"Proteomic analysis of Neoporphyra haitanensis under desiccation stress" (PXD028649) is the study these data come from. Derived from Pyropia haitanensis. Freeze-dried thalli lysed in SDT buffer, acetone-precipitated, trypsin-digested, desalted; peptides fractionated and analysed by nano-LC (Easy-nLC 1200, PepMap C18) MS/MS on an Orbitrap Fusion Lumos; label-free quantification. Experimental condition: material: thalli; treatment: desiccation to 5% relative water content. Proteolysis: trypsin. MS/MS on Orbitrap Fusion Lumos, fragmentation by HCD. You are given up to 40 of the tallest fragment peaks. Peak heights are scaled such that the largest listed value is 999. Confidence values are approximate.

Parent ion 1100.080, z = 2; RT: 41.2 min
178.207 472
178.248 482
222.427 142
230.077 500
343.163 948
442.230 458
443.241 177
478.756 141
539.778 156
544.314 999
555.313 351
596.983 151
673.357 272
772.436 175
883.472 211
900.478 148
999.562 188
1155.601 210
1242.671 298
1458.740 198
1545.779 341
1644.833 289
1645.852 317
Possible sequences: {"DNIVIVSSESGVVQVEPSNVK": "very strong, 99%"}
Modified residues: none
Order taken from the database: D1-N2, S8-E9, S10-V12, Q14-V15, P17-K21
Ion assignments:
178.207 472 ?
178.248 482 ?
222.427 142 ?
230.077 500 b2
343.163 948 b3
442.230 458 b4
443.241 177 ?
478.756 141 ?
539.778 156 ?
544.314 999 y5
555.313 351 b5
596.983 151 ?
673.357 272 y6
772.436 175 ?
883.472 211 ?
900.478 148 y8
999.562 188 y9
1155.601 210 ?
1242.671 298 y12
1458.740 198 y14
1545.779 341 y15
1644.833 289 y16
1645.852 317 ?